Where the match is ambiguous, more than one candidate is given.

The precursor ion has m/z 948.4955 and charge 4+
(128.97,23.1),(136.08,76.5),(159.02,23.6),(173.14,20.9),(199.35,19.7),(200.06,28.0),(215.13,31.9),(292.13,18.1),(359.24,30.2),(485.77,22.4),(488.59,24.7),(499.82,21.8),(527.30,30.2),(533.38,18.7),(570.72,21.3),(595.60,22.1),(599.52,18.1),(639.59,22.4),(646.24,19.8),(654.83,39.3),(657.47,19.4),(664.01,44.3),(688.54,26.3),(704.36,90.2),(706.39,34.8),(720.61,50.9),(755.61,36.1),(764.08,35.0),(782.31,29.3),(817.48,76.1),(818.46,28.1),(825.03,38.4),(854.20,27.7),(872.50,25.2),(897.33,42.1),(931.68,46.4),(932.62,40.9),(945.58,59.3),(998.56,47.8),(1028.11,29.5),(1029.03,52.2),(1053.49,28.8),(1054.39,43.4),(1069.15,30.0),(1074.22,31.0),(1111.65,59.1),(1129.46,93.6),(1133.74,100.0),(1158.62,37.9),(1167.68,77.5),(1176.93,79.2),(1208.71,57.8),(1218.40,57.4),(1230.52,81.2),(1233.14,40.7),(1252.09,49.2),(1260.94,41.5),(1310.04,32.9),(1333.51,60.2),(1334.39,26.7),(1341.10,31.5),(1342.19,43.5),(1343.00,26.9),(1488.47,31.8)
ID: LEVQRTDGVLSQLSPLPHLYSVSYYQLSEELAR [99%]
Modifications: none | Mass error: -1.3 ppm | Explained intensity: 39% | Bonds covered: 13 of 32 | Organism: Mus musculus | Neutral mass: 3789.953 Da | Stretches of unproven order: L1-V9, S11-Q12, P15-L16, P17-S21, V22-S23, S28-E30, L31-R33
Ions assigned: y3 (359.24) | y6 (704.36) | y7 (817.48) | y8 (945.58) | y17(2+) (1028.11) | y20(2+) (1176.93) | y21(2+) (1233.14) | y23(2+) (1341.10) | b9 (998.56) | b9(2+) (499.82) | b10 (1111.65) | b12(2+) (664.01) | b13(2+) (720.61) | b14(2+) (764.08) | b21(2+) (1167.68) | b23(2+) (1260.94) | b24(2+) (1342.19) | a2 (215.13) | imm. Y (136.08) | y7 iso1 (818.46)

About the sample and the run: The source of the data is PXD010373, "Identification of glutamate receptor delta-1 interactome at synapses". Organism: Mus musculus. The sample: strain: Swiss; material: brain synaptic membrane fraction; time: postnatal day 15; extract: immunoprecipitation, on-bead tryptic digest. Digestion of the proteins employed trypsin. Setup: Orbitrap Fusion Lumos, HCD. MS2 resolution: low (0.5 m/z tolerance).